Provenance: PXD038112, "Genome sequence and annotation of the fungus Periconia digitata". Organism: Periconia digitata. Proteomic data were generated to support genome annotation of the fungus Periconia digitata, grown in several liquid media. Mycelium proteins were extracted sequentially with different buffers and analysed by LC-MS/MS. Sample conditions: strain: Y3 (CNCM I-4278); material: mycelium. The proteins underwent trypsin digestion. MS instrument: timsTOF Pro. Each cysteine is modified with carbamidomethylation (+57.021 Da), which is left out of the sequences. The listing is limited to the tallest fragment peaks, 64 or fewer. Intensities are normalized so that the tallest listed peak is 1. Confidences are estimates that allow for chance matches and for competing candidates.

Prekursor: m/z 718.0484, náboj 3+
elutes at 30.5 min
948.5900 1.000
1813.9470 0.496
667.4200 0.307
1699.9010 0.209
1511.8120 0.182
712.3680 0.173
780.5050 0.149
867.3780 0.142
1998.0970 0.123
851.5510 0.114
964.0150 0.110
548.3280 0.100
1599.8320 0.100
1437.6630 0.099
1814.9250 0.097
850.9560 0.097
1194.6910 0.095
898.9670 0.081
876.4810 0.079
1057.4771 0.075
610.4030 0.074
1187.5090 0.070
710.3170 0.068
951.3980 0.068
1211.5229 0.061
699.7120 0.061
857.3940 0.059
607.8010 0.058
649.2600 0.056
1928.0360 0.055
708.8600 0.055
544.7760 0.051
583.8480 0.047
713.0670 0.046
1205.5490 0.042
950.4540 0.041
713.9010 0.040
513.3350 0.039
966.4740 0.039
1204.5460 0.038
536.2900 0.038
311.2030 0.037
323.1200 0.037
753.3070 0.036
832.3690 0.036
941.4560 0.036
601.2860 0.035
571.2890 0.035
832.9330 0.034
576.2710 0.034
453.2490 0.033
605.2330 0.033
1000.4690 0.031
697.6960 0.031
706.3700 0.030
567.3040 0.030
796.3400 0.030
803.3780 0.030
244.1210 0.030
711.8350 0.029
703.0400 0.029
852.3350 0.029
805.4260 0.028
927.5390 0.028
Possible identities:
#1 GPALNTSSEEAFPALGPIKPR [99%]
Mods: none | Chemical formula: C96H154N26O30 | Calculated mass: 2151.1324 Da | Precursor mass error: -4.2 ppm | Bond coverage: 13 of 20 | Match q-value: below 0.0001 | Taxon: Periconia digitata | Precursor neutral mass: 2151.123 Da
Assignments: b5 (453.2490), b6-18 (536.2900), y10^2 (548.3280), y11^2 (583.8480), y5 (610.4030), y6 (667.4200), precursor-17^3 (712.3680), y7 (780.5050), y8 (851.5510), b9 (857.3940), y17-17^2 (898.9670), y9 (948.5900), y18^2 (964.0150), b11 (1057.4771), b12-17 (1187.5090), b12 (1204.5460), b12 isotope (1205.5490), y14 (1511.8120), y16 (1699.9010), y17 (1813.9470), y19 (1998.0970)